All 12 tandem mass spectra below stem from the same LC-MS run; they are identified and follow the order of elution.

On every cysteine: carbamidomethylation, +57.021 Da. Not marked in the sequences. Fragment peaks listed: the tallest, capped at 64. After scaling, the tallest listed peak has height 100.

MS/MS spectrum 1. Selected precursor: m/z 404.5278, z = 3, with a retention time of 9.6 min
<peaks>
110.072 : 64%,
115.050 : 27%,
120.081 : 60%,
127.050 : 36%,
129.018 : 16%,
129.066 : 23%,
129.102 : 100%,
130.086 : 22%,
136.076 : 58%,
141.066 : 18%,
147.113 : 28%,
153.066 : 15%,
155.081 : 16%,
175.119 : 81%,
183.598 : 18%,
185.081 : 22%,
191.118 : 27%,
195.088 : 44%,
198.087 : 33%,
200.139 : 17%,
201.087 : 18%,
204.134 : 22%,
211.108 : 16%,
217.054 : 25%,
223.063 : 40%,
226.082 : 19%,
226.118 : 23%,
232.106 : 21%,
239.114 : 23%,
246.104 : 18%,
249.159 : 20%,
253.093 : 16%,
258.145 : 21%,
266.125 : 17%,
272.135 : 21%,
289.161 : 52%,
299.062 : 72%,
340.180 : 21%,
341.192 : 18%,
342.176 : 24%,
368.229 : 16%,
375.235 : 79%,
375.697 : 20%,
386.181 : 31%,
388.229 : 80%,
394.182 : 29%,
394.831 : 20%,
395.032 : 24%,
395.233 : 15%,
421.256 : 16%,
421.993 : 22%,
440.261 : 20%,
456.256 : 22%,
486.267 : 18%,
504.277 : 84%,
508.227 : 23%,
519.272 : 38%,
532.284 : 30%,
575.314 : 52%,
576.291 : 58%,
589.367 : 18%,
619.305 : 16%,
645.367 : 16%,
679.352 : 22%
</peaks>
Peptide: GHAGANQGMVNR, 0.99
Chemical formula: C47H78N20O16S
Monoisotopic mass: 1210.5625 Da
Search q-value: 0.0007
From protein: mRNA export protein (Contains WD40 repeats) (A0A0F7SVJ9)
Organism: Phaffia rhodozyma
Neutral mass: 1210.562 Da
Identified fragments:
ion	m/z
imm(H)	110.07
y1	175.12
b2	195.09
b6-NH3++	246.10
b3	266.13
y2-NH3	272.14
y2	289.16
y3	388.23
b5	394.18
b6	508.23
y4	519.27
y5	576.29

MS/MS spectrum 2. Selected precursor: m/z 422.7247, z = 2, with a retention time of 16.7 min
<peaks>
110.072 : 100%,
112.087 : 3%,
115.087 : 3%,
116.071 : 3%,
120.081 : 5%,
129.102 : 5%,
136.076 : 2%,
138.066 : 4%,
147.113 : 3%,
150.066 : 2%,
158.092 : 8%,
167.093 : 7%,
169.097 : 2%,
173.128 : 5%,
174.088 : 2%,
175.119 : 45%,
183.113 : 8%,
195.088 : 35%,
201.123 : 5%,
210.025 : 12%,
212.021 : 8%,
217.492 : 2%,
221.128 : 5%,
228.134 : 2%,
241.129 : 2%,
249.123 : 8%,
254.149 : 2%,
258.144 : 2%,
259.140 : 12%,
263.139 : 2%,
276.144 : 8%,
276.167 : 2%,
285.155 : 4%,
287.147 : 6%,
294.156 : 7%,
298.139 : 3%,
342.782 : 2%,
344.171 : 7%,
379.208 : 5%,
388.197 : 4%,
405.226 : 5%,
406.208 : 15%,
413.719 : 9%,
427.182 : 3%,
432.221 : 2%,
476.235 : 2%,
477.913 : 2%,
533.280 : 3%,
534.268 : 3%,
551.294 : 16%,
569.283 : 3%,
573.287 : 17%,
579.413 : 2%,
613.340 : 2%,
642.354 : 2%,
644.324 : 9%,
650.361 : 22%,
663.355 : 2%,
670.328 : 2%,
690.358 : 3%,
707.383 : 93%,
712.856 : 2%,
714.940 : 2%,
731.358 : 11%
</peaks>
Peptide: HGVQFTR, 0.99
Chemical formula: C37H57N13O10
Monoisotopic mass: 843.4351 Da
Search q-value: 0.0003
From protein: WD40 repeat protein (A0A0F7SS55)
Organism: Phaffia rhodozyma
Neutral mass: 843.435 Da
Identified fragments:
ion	m/z
imm(H)	110.07
imm(R-NH3)	112.09
imm(F)	120.08
y1-NH3	158.09
a2	167.09
y1	175.12
b2	195.09
int(FT-CO)	221.13
int(VQ)	228.13
int(FT)	249.12
y2-NH3	259.14
b3-H2O	276.14
y2	276.17
int(GVQ)	285.16
b3	294.16
y3-H2O	405.23
y3-NH3	406.21
p-H2O++	413.72
int(GVQF)	432.22
y4-H2O	533.28
y4-NH3	534.27
y4	551.29
b5	569.28
y5	650.36
b6	670.33
y6-NH3	690.36
y6	707.38

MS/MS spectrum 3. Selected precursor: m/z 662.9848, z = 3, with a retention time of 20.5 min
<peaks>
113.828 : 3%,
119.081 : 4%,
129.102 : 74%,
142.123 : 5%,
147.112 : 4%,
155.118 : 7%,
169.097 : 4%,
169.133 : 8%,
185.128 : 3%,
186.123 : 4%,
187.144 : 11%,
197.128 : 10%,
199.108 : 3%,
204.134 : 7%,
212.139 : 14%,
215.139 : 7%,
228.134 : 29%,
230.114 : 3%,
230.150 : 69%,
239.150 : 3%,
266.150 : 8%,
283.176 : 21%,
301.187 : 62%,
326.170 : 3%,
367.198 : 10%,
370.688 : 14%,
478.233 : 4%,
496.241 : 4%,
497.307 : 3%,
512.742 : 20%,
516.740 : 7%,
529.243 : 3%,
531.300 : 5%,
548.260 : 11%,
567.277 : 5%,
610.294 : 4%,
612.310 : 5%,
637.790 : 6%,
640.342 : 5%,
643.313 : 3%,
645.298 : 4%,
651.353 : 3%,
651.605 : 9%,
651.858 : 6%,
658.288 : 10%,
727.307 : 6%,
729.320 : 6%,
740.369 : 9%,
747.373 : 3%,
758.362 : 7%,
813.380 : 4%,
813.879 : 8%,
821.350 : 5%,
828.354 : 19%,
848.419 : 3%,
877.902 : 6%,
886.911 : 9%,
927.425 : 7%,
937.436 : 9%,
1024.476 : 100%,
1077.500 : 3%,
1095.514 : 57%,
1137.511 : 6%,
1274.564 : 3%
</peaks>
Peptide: LTEQGALHSSDTTDNK[GG]R, 0.90
Chemical formula: C79H131N27O33
Monoisotopic mass: 1985.9403 Da
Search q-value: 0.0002
From protein: Uncharacterized protein (A0A0F7SUM1)
Organism: Phaffia rhodozyma
Neutral mass: 1985.933 Da
Identified fragments:
ion	m/z
a2	187.14
b2-H2O	197.13
b2	215.14
y3++	266.15
b3-H2O	326.17
y8-H2O++	516.74
y3	531.30
y10++	637.79
y5	747.37
y13++	758.36
y14-H2O++	813.38
y14-NH3++	813.88
y6	848.42
y15-H2O++	877.90
y15++	886.91
y16++	937.44
y9	1137.51
y10	1274.56
Probably mixed in: TKAPVTCAEYGK/2 at m/z 662.83, with y1 147.11, y2 204.13, b2 230.15, b3 301.19, y3 367.20, y4 496.24, b5 497.31, y5 567.28, y6 727.31, y7 828.35, y8 927.43, y9 1024.48, y10 1095.51

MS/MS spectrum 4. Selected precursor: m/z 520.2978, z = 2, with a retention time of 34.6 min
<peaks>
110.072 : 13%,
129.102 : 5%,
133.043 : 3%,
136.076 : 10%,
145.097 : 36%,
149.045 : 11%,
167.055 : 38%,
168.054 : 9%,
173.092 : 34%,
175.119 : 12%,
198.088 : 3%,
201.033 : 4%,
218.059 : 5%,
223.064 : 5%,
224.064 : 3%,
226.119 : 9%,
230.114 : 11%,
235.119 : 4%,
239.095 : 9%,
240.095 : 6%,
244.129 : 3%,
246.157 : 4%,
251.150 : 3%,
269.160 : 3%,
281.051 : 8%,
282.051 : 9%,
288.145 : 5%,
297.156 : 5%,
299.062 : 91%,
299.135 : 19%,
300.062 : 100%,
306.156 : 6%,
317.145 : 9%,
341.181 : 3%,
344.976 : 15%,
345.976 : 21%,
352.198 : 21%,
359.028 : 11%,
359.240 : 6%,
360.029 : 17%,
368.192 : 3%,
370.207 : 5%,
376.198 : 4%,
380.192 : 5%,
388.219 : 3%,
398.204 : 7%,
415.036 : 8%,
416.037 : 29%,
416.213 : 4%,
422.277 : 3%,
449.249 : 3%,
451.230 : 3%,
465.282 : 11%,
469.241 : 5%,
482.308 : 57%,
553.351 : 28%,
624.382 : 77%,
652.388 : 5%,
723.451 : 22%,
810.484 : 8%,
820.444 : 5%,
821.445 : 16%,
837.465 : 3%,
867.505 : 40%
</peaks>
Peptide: TAGSVAAPPLR, 0.99
Chemical formula: C45H78N14O14
Monoisotopic mass: 1038.5822 Da
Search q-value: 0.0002
From protein: Amphiphysin (A0A0F7SMS8)
Organism: Phaffia rhodozyma
Neutral mass: 1038.581 Da
Identified fragments:
ion	m/z
a2	145.10
b2	173.09
y1	175.12
int(GSV-H2O)	226.12
b3	230.11
int(GSV)	244.13
b4-H2O	299.14
b4	317.15
a5	388.22
b5-H2O	398.20
b5	416.21
y4-NH3	465.28
b6-H2O	469.24
y4	482.31
y5	553.35
y6	624.38
y7	723.45
y8	810.48
y9	867.51

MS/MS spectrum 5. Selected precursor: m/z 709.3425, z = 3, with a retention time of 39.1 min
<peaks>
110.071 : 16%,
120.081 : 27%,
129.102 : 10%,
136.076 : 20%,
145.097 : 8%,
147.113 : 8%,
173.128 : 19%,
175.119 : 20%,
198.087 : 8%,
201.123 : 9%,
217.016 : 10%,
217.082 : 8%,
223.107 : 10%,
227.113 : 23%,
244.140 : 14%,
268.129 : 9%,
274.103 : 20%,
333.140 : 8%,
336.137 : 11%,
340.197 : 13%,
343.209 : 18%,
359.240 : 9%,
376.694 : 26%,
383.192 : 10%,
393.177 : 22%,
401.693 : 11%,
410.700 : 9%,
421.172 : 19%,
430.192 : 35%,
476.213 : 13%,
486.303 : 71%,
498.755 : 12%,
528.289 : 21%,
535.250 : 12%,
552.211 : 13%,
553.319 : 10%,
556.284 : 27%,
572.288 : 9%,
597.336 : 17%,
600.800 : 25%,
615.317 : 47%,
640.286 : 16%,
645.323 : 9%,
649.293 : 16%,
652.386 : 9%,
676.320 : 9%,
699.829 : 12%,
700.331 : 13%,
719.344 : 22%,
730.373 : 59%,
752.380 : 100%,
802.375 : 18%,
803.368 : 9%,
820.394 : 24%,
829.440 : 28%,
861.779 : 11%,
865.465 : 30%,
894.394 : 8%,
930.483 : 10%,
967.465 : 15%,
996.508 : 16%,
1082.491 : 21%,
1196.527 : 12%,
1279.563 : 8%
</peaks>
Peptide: SRPSQYTFDNTVDEPK[GG]K, 0.99
Chemical formula: C91H140N26O33
Monoisotopic mass: 2125.0076 Da
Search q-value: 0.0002
From protein: Proteolipid membrane potential modulator (A0A0F7SKK4)
Organism: Phaffia rhodozyma
Neutral mass: 2125.006 Da
Identified fragments:
ion	m/z
imm(F)	120.08
y1-H2O	129.10
imm(Y)	136.08
y1	147.11
int(TV-CO)	173.13
int(TV)	201.12
b2-NH3	227.11
b2	244.14
int(PK[GG])	340.20
int(QYT)	393.18
b7-H2O++	401.69
b7++	410.70
int(DNTV)	430.19
int(PSQY)	476.21
y3	486.30
a5	528.29
b5	556.28
y4-H2O	597.34
b11-H2O++	640.29
b11++	649.29
b6	719.34
y5	730.37
b7-NH3	803.37
b7	820.39
y6	829.44
y7	930.48
b8	967.47
b9	1082.49
b10	1196.53
b11-H2O	1279.56

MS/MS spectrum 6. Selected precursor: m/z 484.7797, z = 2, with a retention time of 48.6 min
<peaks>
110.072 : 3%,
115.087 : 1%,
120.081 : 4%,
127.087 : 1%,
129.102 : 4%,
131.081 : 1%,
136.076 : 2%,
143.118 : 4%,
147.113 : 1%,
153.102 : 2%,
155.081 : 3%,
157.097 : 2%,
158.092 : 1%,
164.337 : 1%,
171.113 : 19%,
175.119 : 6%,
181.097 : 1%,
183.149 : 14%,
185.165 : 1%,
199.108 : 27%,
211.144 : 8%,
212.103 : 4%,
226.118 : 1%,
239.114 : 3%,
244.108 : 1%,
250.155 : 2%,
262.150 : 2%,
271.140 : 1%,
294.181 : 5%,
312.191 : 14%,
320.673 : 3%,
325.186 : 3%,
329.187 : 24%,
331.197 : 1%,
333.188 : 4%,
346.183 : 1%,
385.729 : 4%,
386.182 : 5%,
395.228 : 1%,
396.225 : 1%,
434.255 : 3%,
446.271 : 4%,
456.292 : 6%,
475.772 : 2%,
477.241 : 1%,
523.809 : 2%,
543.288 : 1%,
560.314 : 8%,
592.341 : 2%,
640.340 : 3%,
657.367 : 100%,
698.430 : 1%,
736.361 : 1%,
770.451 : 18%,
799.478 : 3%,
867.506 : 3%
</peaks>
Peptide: TPLPNLASR, 0.99
Chemical formula: C42H73N13O13
Monoisotopic mass: 967.5451 Da
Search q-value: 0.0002
From protein: Nuclear pore complex, Nup98 component (Sc Nup145/Nup100/Nup116) (A0A0F7SVE1)
Organism: Phaffia rhodozyma
Neutral mass: 967.545 Da
Identified fragments:
ion	m/z
y1-NH3	158.09
a2	171.11
y1	175.12
b2-H2O	181.10
int(PL-CO)	183.15
b2	199.11
int(PL)	211.14
int(PN)	212.10
y2	262.15
b3-H2O	294.18
b3	312.19
y6-NH3++	320.67
int(LPN)	325.19
y6++	329.19
y3	333.19
y7++	385.73
int(PNLA)	396.23
y8++	434.26
y4	446.27
p-H2O++	475.77
y5-NH3	543.29
y5	560.31
y6-NH3	640.34
y6	657.37
y7	770.45
y8	867.51

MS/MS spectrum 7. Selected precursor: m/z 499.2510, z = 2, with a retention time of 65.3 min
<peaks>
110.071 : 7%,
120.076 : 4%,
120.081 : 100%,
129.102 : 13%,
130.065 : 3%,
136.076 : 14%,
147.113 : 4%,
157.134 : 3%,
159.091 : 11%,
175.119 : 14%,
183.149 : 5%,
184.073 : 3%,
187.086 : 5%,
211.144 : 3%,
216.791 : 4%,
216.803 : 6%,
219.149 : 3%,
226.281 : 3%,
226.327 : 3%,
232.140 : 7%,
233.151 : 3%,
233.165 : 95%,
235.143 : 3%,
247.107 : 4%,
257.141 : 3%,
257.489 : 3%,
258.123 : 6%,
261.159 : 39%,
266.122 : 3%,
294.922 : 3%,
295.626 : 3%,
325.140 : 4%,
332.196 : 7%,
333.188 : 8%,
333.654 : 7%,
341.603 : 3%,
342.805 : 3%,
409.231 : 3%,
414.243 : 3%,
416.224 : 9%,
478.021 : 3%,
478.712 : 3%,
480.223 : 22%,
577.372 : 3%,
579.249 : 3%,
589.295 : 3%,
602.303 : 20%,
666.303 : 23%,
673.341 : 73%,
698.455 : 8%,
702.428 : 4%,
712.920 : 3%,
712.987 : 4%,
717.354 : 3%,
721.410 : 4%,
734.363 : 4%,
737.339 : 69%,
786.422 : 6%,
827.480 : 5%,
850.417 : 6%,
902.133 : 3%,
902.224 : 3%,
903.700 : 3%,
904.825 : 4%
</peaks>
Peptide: FLAWM[Oxidation]TGR, 0.99
Chemical formula: C46H68N12O11S
Monoisotopic mass: 996.4851 Da
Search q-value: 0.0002
From protein: asparagine--tRNA ligase (A0A0F7SR02)
Organism: Phaffia rhodozyma
Neutral mass: 996.487 Da
Identified fragments:
ion	m/z
imm(F)	120.08
imm(W)	159.09
y1	175.12
y2	232.14
a2	233.17
int(AW)	258.12
b2	261.16
y5-NH3++	325.14
b3	332.20
y3	333.19
y5++	333.65
y4-CH4SO	416.22
y4	480.22
y5-CH4SO	602.30
y5	666.30
y6-CH4SO	673.34
y6	737.34
y7-CH4SO	786.42
y7	850.42

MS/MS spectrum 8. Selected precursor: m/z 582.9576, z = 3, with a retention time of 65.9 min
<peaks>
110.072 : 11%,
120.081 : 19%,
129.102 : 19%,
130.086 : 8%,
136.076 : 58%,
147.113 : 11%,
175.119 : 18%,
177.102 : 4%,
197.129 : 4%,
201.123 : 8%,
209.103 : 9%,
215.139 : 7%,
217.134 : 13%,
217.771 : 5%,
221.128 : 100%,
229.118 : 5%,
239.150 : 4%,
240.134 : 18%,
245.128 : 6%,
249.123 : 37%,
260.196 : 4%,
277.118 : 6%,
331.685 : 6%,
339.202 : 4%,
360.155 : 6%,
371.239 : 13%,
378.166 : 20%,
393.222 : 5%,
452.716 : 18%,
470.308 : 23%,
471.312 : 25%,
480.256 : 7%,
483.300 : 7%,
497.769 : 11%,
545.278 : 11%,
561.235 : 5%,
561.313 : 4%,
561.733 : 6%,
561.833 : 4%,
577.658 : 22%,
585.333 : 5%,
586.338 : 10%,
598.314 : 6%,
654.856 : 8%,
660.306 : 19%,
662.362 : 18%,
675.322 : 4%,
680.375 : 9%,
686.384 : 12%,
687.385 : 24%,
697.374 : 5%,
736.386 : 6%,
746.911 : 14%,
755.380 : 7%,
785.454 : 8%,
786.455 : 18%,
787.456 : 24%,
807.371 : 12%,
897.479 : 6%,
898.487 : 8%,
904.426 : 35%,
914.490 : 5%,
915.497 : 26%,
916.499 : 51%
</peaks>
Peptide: HALASVTYPFDNAANR, 0.99
Chemical formula: C77H115N23O24
Monoisotopic mass: 1745.8485 Da
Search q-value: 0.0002
From protein: Protein BCP1 (A0A0F7SRN6)
Organism: Phaffia rhodozyma
Neutral mass: 1745.851 Da
Identified fragments:
ion	m/z
imm(H)	110.07
imm(F)	120.08
imm(Y)	136.08
y1	175.12
b2	209.10
b7-H2O++	331.69
int(PFD)	360.16
b4	393.22
y8++	452.72
b5	480.26
y5	545.28
b6-H2O	561.31
y6	660.31
b7-H2O	662.36
b7	680.38
y7	807.37
y8	904.43
Probably mixed in: TFEVTDVPVR/2 at m/z 581.81, with b2 249.12, y3 371.24, b3 378.17, y4 470.31, y5 585.33, y6 686.38, y7 785.45, y8 914.49

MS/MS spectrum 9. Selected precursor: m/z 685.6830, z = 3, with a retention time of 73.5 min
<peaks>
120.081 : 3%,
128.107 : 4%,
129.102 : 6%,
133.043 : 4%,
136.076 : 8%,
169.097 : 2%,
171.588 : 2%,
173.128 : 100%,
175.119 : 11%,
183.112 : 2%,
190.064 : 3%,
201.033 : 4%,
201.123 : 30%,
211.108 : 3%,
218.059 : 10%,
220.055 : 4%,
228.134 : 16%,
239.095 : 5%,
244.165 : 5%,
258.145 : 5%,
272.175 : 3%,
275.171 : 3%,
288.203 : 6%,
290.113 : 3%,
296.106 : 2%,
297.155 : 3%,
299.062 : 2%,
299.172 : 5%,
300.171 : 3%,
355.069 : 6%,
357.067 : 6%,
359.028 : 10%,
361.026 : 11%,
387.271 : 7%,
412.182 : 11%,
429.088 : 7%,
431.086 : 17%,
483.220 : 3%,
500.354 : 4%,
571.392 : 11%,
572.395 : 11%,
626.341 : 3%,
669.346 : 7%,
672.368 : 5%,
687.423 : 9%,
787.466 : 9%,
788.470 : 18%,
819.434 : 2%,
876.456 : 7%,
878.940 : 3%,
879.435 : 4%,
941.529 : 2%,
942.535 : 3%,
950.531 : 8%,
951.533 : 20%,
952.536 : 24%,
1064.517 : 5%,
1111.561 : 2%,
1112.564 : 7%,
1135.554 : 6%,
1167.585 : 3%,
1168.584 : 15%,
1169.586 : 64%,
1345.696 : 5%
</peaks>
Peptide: LNAPAQDPIAGMGFGK[GG]EPK, 0.85
Chemical formula: C90H143N25O28S
Monoisotopic mass: 2054.0255 Da
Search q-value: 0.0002
From protein: Amino acid transporter, transmembrane (A0A0F7SJB5)
Organism: Phaffia rhodozyma
Neutral mass: 2054.027 Da
Identified fragments:
ion	m/z
imm(F)	120.08
y1-H2O	129.10
b2-NH3	211.11
b2	228.13
y2	244.17
b3	299.17
y5	672.37
y6	819.43
y7	876.46
y16++	878.94
y16++ isotope	879.44
y9	1064.52
y10	1135.55
y12	1345.70
Probably mixed in: TVGCYTDAIVLR/2 at m/z 684.35, with y1 175.12, b2 201.12, b3 258.15, y2 288.20, y3 387.27, y4 500.35, y5 571.39, y7 787.47, y8 950.53, y10 1167.59

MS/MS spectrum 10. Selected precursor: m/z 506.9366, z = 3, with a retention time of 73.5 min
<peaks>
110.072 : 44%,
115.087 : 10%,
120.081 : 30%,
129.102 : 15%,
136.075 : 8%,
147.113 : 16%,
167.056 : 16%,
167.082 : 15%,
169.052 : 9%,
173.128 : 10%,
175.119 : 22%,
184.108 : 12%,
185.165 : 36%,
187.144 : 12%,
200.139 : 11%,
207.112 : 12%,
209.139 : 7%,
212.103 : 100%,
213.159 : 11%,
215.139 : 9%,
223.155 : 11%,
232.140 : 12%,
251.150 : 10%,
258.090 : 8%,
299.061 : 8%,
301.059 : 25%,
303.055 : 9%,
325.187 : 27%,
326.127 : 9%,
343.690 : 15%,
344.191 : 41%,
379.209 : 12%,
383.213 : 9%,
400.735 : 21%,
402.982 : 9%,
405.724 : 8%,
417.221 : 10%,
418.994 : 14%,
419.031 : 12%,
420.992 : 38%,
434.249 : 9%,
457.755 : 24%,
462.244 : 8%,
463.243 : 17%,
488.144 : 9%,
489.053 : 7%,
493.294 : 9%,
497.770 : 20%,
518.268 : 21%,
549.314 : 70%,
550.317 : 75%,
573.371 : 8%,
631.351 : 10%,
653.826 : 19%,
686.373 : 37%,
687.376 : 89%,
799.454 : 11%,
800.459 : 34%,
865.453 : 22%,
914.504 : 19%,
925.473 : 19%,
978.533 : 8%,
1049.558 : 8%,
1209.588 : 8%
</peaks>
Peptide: IVPCDDFVK[GG]ALK, 0.85
Chemical formula: C68H111N17O20S
Monoisotopic mass: 1517.7912 Da
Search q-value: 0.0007
From protein: Hydroxymethylglutaryl-CoA synthase (HMGS, A0A0F7SNN4)
Organism: Phaffia rhodozyma
Neutral mass: 1517.788 Da
Identified fragments:
ion	m/z
imm(F)	120.08
y1-H2O	129.10
y1	147.11
a2	185.17
b2	213.16
y4	573.37
y10++	653.83
y8	1049.56
y9	1209.59

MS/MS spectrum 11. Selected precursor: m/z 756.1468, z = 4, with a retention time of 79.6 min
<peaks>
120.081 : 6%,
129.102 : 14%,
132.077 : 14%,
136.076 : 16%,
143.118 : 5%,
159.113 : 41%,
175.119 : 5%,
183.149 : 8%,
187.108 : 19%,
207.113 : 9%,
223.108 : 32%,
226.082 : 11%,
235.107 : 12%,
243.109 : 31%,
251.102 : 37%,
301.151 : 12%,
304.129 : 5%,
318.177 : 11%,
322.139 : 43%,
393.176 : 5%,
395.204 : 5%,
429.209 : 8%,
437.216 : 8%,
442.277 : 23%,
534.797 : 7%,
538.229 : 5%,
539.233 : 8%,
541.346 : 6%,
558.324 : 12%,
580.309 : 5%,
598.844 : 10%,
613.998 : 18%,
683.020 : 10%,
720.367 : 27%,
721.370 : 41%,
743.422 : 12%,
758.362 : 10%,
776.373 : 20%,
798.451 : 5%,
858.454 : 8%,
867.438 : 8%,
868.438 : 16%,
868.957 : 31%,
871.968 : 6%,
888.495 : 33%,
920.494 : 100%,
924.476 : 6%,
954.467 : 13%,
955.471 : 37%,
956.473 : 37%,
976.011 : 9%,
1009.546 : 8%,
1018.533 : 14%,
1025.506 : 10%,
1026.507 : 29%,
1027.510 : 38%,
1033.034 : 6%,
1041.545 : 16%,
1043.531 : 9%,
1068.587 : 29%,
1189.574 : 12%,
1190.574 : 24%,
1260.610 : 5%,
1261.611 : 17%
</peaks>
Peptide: YAHVGTFPIGIEPNQFHEGLQKPSVQK, 0.90
Chemical formula: C139H209N37O39
Monoisotopic mass: 3020.5508 Da
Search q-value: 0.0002
From protein: alpha,alpha-trehalose-phosphate synthase (UDP-forming) (A0A0F7SU38)
Organism: Phaffia rhodozyma
Neutral mass: 3020.558 Da
Identified fragments:
ion	m/z
imm(F)	120.08
y1-H2O	129.10
imm(Y)	136.08
a2	207.11
b2	235.11
b8++	437.22
y5	558.32
b7-H2O	758.36
b7	776.37
y15++	868.96
y16-H2O++	924.48
y18++	1018.53
b10	1043.53
Probably mixed in: SVNQPM[Oxidation]QTGIKPIDAMVPIGR/3 at m/z 756.73, with y1 175.12, b2 187.11, b3 301.15, b4 429.21, y4 442.28, y5 541.35, y7 743.42, y8 858.45, y10 1068.59

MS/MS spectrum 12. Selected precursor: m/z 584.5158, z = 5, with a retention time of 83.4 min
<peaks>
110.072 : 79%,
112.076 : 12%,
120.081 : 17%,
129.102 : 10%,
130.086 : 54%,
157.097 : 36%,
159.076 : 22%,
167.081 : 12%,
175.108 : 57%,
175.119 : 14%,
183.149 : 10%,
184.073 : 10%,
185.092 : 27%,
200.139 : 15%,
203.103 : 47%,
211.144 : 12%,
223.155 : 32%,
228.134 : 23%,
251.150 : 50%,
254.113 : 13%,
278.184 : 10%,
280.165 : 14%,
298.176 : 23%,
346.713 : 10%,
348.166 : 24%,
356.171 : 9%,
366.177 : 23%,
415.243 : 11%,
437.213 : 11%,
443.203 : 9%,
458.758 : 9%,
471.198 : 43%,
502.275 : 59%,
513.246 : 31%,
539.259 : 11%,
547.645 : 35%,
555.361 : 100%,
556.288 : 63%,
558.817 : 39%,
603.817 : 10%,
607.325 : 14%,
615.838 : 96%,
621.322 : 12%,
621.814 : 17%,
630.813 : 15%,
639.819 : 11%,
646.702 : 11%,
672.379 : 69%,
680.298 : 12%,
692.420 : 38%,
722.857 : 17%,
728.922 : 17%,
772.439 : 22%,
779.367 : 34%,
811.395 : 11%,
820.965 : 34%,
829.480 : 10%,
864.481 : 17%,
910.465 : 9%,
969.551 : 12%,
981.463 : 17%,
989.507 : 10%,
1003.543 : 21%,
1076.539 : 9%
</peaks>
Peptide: TTGEQDLHVPLSPSILNISSHHPVLAR, 0.99
Chemical formula: C128H208N38O40
Monoisotopic mass: 2917.5410 Da
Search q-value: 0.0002
From protein: Arrestin-like N-terminal domain-containing protein (A0A0F7SUH4)
Organism: Phaffia rhodozyma
Neutral mass: 2917.543 Da
Identified fragments:
ion	m/z
imm(H)	110.07
int(TG)	159.08
a2	175.11
y1	175.12
int(PL-CO)	183.15
b2-H2O	185.09
int(LN-CO)	200.14
b2	203.10
int(PL)	211.14
int(LH-CO)	223.16
int(LN)	228.13
int(LH)	251.15
y5++	278.18
int(PLS-H2O)	280.17
int(PLS)	298.18
y6++	346.71
int(DLH)	366.18
y7++	415.24
y8++	458.76
y9++	502.28
y15+++	547.65
y5	555.36
y10++	558.82
y11-NH3++	607.33
y11++	615.84
b12-H2O++	630.81
b12++	639.82
y18+++	646.70
y12++	672.38
y6	692.42
b14-H2O++	722.86
y13++	728.92
y14++	772.44
y15++	820.97
y7	829.48
y16++	864.48
y18++	969.55
b9	981.46
y9	1003.54

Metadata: Derived from Phaffia rhodozyma. Experimental condition: strain: CBS 6938; genotype: wild type; material: cells; time: 12 h culture; extract: K-ε-GG ubiquitin remnant peptide enrichment. Proteins were subjected to digestion with trypsin. Run on Q Exactive HF-X, fragmented with HCD.